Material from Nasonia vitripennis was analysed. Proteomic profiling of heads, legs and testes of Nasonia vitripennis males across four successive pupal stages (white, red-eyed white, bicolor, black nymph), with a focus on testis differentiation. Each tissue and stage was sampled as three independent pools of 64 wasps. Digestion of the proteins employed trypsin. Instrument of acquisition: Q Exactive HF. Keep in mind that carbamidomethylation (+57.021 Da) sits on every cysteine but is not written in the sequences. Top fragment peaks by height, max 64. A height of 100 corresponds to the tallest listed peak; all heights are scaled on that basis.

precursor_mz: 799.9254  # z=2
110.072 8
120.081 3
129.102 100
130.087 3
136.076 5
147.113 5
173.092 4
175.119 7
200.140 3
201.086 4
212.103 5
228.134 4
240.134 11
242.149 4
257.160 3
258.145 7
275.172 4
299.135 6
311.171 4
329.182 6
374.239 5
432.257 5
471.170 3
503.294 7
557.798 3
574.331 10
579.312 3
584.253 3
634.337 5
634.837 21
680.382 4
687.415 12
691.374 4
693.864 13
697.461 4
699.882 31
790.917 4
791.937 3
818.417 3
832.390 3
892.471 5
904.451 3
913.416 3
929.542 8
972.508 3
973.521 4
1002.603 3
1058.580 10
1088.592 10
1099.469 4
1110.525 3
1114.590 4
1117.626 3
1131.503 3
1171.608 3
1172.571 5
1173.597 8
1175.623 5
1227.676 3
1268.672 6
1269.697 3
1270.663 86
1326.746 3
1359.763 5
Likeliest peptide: AEKPDEEILAAGISR [very strong]
Monoisotopic mass: 1597.8312 Da
Measured neutral mass: 1597.836 Da
Order taken from the database: A1-E2, P4-D5, E7-I8, G12-S14
Labelled peaks: 175.12 [y(1)] | 432.26 [y(4)] | 503.29 [y(5)] | 574.33 [y(6)] | 687.42 [y(7)] | 929.54 [y(9)] | 1058.58 [y(10)] | 1270.66 [y(12)] | 699.88 [y(13)^2] | 201.09 [b(2)] | 329.18 [b(3)] | 691.37 [y(13)-17^2] | 311.17 [b(3)-18] | 173.09 [a(2)] | 790.92 [prec-18^2] | 240.13 [int GIS-18] | 242.15 [int AGI] | 258.15 [int GIS] | 471.17 [int PDEE] | 584.25 [int PDEEI]